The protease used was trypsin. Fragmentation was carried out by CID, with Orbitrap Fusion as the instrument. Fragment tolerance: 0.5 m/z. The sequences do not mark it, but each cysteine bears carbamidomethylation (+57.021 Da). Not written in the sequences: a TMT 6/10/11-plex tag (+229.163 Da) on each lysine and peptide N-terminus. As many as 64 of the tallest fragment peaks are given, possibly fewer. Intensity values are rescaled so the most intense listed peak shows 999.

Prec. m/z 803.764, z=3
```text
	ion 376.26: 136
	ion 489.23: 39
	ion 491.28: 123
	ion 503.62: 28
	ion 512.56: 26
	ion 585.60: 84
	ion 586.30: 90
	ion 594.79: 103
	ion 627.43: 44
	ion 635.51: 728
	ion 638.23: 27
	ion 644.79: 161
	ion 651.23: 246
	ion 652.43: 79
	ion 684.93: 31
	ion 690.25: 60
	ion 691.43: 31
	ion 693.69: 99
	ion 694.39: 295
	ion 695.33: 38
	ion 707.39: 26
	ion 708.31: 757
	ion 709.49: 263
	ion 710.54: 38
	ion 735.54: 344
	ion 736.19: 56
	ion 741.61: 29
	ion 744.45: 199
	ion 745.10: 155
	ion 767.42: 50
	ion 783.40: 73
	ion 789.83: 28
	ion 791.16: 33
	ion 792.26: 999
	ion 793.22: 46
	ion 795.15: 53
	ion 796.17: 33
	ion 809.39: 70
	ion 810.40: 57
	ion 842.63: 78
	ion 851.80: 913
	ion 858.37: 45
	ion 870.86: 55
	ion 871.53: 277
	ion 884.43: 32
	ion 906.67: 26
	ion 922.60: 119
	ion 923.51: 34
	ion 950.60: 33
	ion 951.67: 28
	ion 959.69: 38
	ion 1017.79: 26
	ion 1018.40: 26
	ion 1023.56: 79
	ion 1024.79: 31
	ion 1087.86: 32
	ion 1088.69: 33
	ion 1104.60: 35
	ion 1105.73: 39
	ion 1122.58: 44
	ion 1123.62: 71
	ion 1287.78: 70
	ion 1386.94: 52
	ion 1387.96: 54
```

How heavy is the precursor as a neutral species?
The m/z less the proton mass (1.00728), all multiplied by 3, is 2408.270 Da.

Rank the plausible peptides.
VWDVETGATVVTLTGCDK, probability 99%

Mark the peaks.
376.26 y1, 491.28 y2, 651.23 y3, 708.31 y4, 809.39 y5, 922.60 y6, 1023.56 y7, 1122.58 y8, 858.37 b5, 594.79 b9^2+, 1287.78 b10, 644.79 b10^2+, 693.69 b11^2+, 744.45 b12^2+, 851.80 b14^2+, 1104.60 y8-H2O, 635.51 b10-H2O^2+, 735.54 b12-H2O^2+, 792.26 b13-H2O^2+, 586.30 b9-H2O^2+ or b9-NH3^2+, 709.49 y4 isotope, 923.51 y6 isotope

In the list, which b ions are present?
b5, b9, b10, b11, b12 and b14.

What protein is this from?
Autophagy-related protein 16 domain-containing protein (PAPYR_624, A0ABQ8UU22), residues 233 to 250.